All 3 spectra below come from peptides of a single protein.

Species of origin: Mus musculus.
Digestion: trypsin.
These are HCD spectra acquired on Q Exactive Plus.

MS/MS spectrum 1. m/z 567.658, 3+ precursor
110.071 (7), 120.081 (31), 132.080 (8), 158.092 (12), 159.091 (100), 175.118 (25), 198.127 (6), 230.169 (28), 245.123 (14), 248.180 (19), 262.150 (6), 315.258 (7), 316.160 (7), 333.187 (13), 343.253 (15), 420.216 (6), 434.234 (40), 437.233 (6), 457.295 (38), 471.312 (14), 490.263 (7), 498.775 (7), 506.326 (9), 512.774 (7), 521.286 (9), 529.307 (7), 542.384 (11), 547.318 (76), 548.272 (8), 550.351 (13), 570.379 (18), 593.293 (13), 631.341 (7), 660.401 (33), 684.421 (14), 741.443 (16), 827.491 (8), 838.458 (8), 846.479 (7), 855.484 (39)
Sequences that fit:
  (+229.16)-LNLNGNWLLTASR | 99%
Fragment ions: 175.118 y1, 262.150 y2, 333.187 y3, 434.234 y4, 547.318 y5, 660.401 y6, 846.479 y7, 343.253 b1, 457.295 b2, 570.379 b3, 684.421 b4, 741.443 b5, 855.484 b6, 158.092 y1-NH3, 245.123 y2-NH3, 316.160 y3-NH3, 529.307 y5-H2O, 838.458 b6-NH3, 315.258 a1, 542.384 a3, 827.491 a6, 159.091 imm W, 230.169 tag ion

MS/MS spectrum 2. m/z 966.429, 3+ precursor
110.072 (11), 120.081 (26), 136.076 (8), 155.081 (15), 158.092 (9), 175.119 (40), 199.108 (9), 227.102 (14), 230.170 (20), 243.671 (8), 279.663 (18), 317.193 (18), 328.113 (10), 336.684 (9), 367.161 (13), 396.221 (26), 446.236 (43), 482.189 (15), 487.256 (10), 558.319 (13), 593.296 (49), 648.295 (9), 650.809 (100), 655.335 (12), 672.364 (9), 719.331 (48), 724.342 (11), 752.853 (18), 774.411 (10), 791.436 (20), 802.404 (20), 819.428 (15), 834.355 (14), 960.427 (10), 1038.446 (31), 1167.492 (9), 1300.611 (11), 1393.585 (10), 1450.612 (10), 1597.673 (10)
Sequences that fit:
  (+229.16)-GRDNFPGPDDFGPEEGFDASDEAAR | 99%
Fragment ions: 175.119 y1, 317.193 y3, 446.236 y4, 648.295 y6, 719.331 y7, 834.355 y8, 1038.446 y10, 1167.492 y11, 1393.585 y13, 1450.612 y14, 1597.673 y15, 558.319 b3, 279.663 b3++, 672.364 b4, 336.684 b4++, 819.428 b5, 487.256 b7++, 593.296 b9++, 1300.611 b10, 650.809 b10++, 724.342 b11++, 752.853 b12++, 158.092 y1-NH3, 655.335 b4-NH3, 802.404 b5-NH3, 791.436 a5, 960.427 prec-H2O+++, 155.081 internal-PG, 199.108 internal-PE-CO, 227.102 internal-PE, 328.113 internal-PDD, 367.161 internal-PGPD, 482.189 internal-PGPDD, 120.081 imm F, 230.170 tag ion

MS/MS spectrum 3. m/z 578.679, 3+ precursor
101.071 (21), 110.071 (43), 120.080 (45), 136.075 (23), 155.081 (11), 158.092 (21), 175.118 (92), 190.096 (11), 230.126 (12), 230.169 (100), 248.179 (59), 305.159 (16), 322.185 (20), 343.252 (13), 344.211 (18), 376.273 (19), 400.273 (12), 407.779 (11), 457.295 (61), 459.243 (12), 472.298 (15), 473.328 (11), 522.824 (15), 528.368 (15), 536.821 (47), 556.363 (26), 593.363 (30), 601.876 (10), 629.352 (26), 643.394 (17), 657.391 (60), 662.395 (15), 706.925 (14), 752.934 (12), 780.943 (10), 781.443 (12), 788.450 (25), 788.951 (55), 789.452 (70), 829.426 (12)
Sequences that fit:
  (+229.16)-NLK(+229.16)EELQVFR | 99%
Fragment ions: 175.118 y1, 322.185 y2, 662.395 y5, 344.211 b1, 457.295 b2, 407.779 b3++, 472.298 b4++, 536.821 b5++, 593.363 b6++, 657.391 b7++, 706.925 b8++, 158.092 y1-NH3, 305.159 y2-NH3, 101.071 imm Q, 120.080 imm F, 230.169 tag ion

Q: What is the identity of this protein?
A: pre-mRNA 3' end processing protein WDR33 (Wdr33, Q8K4P0).

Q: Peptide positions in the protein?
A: LNLNGNWLLTASR (296-308), NLKEELQVFR (319-328), GRDNFPGPDDFGPEEGFDASDEAAR (1113-1137).

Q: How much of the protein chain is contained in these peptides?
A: The peptides cover 48 of the 1330 residues, i.e. 4%.